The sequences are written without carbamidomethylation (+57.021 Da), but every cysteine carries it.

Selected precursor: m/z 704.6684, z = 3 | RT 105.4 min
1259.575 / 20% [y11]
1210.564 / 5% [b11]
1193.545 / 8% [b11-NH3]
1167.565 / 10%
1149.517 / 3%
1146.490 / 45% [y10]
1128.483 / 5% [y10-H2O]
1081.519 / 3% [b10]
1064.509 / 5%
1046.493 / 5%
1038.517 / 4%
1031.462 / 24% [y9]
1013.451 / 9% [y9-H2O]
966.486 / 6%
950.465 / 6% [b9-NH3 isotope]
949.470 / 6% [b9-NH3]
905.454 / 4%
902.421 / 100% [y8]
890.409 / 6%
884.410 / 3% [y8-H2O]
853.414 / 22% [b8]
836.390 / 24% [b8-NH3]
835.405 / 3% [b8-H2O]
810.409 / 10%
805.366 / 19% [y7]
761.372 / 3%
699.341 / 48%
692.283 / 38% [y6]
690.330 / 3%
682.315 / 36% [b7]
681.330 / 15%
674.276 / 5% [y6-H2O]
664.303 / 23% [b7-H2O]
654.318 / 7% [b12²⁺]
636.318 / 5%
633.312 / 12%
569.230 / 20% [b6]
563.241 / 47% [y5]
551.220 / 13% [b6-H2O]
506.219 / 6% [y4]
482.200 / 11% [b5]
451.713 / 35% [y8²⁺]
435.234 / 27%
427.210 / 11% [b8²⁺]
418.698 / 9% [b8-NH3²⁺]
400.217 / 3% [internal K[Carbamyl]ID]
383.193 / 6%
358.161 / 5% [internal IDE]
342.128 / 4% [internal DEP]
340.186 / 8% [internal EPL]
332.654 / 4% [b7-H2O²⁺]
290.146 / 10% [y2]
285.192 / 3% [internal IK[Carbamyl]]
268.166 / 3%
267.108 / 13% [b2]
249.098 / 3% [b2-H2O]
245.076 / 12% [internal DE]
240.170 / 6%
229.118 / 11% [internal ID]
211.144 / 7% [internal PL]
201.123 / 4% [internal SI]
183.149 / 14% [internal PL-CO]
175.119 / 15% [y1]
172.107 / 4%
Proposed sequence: HESGASIK[Carbamyl]IDEPLEGSEDR
P(correct): 0.99
Lower-ranked matches: none found
Calculated monoisotopic mass: 2110.9767 Da; Precursor mass error: +3.2 ppm; Share of listed intensity explained: 79%; Protein: Heterogeneous nuclear ribonucleoprotein K (HNRNPK, P61978); Protein's organism: Homo sapiens; Precursor neutral mass: 2110.983 Da

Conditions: Taxon: Homo sapiens. Recorded for this sample: strain: LoVo. Digestion of the proteins employed trypsin. Fragmentation technique: HCD.